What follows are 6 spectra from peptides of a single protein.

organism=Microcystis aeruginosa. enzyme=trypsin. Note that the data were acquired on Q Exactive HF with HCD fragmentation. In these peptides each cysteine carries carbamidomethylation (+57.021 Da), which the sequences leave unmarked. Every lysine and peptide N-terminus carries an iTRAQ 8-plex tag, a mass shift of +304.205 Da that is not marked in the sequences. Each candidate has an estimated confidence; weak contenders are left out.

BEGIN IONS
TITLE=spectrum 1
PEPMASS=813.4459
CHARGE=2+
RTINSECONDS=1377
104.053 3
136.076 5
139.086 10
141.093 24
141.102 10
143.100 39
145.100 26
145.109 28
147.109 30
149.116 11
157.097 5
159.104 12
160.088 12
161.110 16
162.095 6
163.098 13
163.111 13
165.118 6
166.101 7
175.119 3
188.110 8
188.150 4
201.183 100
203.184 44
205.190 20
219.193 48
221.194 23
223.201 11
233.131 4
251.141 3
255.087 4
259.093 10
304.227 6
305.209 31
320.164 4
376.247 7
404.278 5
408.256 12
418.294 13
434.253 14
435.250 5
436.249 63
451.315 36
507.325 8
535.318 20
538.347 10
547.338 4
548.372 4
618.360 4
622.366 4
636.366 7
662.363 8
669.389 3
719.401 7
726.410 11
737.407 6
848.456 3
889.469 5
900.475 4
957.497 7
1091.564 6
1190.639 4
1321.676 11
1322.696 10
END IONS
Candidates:
  MVTTYGMSK	99%
Peak labels: b1 at 436.249, y1 at 451.315, whole tag at 305.209, b2 at 535.318, a1 at 408.256, y4 at 726.410, y2 at 538.347, a2 at 507.325, b6 at 957.497, b3 at 636.366, b4-H2O at 719.401, y7 at 1091.564, b4 at 737.407, y5 at 889.469, imm. Y at 136.076, y8 at 1190.639, b3-H2O at 618.360, b5 at 900.475, y3 at 669.389, imm. M at 104.053

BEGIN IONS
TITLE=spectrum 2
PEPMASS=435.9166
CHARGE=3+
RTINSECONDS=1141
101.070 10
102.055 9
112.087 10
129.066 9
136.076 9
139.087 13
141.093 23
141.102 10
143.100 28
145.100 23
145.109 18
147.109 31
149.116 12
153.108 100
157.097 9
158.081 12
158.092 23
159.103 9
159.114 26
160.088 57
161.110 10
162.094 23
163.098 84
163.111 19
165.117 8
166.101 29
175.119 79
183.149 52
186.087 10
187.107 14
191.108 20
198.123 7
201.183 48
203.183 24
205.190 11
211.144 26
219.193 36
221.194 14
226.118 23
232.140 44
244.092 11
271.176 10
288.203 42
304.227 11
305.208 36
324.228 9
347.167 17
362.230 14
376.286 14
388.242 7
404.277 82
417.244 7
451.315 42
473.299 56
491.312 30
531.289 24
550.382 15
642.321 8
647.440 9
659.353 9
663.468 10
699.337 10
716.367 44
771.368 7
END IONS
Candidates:
  VSVGQNEIR	99%
Peak labels: b1 at 404.277, y1 at 175.119, b2-H2O at 473.299, y6 at 716.367, y2 at 288.203, b2 at 491.312, y4 at 531.289, y1-NH3 at 158.092, a1 at 376.286, imm. Q at 101.070, imm. R-NH3 at 112.087, y6-NH3 at 699.337, y2-NH3 at 271.176, imm. E at 102.055, y5-NH3 at 642.321, y3 at 417.244

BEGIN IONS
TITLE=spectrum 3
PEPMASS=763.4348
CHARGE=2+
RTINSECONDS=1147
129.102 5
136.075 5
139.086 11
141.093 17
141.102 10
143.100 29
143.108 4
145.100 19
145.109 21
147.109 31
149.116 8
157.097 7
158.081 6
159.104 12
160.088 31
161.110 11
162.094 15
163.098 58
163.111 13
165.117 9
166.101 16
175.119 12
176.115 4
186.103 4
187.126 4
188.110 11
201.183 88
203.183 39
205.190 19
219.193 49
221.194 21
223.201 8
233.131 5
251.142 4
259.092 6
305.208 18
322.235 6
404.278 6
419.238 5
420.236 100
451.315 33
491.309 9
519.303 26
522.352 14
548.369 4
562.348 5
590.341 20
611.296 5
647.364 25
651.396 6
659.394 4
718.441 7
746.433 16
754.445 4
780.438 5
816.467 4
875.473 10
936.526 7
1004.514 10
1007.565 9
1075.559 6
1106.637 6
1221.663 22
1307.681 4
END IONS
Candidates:
  DVAGVEEAK	99%
Peak labels: b1 at 420.236, y1 at 451.315, b2 at 519.303, b4 at 647.364, b3 at 590.341, whole tag at 305.208, b5 at 746.433, y2 at 522.352, b6 at 875.473, b7 at 1004.514, a2 at 491.309, y7 at 1007.565, y6 at 936.526, a5 at 718.441, y8 at 1106.637, b8 at 1075.559, y3 at 651.396, y4 at 780.438, a3 at 562.348

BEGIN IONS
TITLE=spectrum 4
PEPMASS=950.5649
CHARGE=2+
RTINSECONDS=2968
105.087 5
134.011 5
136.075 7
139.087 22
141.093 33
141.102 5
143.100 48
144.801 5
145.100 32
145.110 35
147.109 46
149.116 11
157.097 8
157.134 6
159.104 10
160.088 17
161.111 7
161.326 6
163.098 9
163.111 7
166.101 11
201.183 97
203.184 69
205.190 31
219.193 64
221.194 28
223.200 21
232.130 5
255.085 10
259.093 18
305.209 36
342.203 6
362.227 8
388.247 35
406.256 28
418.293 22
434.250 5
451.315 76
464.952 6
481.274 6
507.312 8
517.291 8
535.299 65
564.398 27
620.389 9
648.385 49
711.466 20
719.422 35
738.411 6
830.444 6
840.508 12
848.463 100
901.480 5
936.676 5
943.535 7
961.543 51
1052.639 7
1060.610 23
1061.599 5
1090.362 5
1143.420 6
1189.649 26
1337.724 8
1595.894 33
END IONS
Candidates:
  TELAEIVEFLK	99%
Peak labels: b5 at 848.463, y1 at 451.315, b2 at 535.299, b6 at 961.543, b3 at 648.385, whole tag at 305.209, b4 at 719.422, b1 at 406.256, y2 at 564.398, b8 at 1189.649, b7 at 1060.610, y3 at 711.466, y4 at 840.508, a3 at 620.389, b2-H2O at 517.291, b6-H2O at 943.535, EIV internal at 342.203, b5-H2O at 830.444

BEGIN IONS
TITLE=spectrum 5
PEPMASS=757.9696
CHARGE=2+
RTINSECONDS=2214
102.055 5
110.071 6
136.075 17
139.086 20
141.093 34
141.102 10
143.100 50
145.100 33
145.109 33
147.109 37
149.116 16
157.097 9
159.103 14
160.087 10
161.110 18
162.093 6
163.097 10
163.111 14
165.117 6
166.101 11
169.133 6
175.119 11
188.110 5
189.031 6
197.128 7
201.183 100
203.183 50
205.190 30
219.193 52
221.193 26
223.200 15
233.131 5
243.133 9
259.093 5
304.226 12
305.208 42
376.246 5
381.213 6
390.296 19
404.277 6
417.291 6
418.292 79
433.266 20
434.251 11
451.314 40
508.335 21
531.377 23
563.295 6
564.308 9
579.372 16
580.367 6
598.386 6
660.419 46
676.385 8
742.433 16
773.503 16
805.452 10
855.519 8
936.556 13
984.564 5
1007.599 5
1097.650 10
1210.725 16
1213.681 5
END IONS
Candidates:
  ILEIYAGK	99%
Peak labels: b1 at 418.292, b3 at 660.419, whole tag at 305.208, y1 at 451.314, b2 at 531.377, y2 at 508.335, a1 at 390.296, imm. Y at 136.075, b4 at 773.503, y4 at 742.433, y3 at 579.372, b5 at 936.556, y7 at 1097.650, y5 at 855.519, b6 at 1007.599, y6 at 984.564, imm. E at 102.055

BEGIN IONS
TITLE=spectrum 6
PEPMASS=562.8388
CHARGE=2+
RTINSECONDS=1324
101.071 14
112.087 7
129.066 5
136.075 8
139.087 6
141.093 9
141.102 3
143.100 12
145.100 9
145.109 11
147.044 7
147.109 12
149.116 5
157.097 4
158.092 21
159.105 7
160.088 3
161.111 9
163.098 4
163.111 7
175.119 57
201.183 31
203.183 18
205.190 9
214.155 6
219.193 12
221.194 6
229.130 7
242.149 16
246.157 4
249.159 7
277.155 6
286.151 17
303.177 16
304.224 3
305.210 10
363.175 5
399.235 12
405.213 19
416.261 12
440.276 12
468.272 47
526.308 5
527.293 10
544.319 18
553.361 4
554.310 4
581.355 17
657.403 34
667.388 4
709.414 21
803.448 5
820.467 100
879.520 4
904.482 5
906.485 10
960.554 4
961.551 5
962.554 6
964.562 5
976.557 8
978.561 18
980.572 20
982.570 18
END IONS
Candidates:
  YIQIGAR	99%
Peak labels: y1 at 175.119, b1 at 468.272, y6 at 657.403, y1-NH3 at 158.092, b3 at 709.414, y5 at 544.319, b2 at 581.355, y3-NH3 at 286.151, y3 at 303.177, IGA internal at 242.149, imm. Q at 101.071, a1 at 440.276, y4-NH3 at 399.235, y4 at 416.261, y5-NH3 at 527.293, whole tag at 305.210, imm. Y at 136.075, imm. R-NH3 at 112.087, y2-NH3 at 229.130, y2 at 246.157, a2 at 553.361, b5 at 879.520

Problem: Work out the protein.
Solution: ATP-dependent zinc metalloprotease FtsH (ftsH, B0JL29).

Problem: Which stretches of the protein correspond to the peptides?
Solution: VSVGQNEIR (60-68), DVAGVEEAK (170-178), TELAEIVEFLK (179-189), YIQIGAR (194-200), ILEIYAGK (349-356), MVTTYGMSK (521-529).

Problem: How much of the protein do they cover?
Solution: The protein has 625 residues and they cover 53 of them (8%).